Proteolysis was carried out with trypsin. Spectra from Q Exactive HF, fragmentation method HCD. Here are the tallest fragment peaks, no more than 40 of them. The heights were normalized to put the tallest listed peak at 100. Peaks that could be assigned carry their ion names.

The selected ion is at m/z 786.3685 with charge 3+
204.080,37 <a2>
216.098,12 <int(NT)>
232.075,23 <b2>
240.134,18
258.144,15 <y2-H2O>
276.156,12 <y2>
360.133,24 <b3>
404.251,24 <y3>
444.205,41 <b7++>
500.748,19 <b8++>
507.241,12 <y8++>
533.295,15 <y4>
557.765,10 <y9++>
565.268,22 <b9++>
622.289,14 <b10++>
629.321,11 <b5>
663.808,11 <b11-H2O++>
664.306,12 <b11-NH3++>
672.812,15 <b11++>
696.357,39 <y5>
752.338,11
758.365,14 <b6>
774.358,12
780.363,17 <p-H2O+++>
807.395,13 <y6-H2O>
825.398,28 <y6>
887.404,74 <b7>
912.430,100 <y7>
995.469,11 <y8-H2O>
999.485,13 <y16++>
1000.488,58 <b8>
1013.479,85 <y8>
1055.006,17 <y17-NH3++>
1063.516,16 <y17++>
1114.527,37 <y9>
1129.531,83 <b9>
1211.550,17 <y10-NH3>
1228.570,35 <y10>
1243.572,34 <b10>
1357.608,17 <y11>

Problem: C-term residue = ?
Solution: K, that is, lysine.

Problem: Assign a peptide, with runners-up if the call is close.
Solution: C[Carbamidomethyl]AQLREELENTTSEYEKEK
Confidence: 99%

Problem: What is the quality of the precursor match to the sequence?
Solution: Theory gives m/z 786.3690; the error is then -0.7 ppm.

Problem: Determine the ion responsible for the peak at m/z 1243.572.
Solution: That peak, m/z 1243.572, is b10: the first 10 residues (CAQLREELEN), charge 1+.

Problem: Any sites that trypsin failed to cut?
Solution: Uncut after R5 and K17; total 2.

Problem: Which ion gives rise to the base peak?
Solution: At m/z 912.430 the ion is y7, which denotes the last 7 residues (SEYEKEK), charge 1+.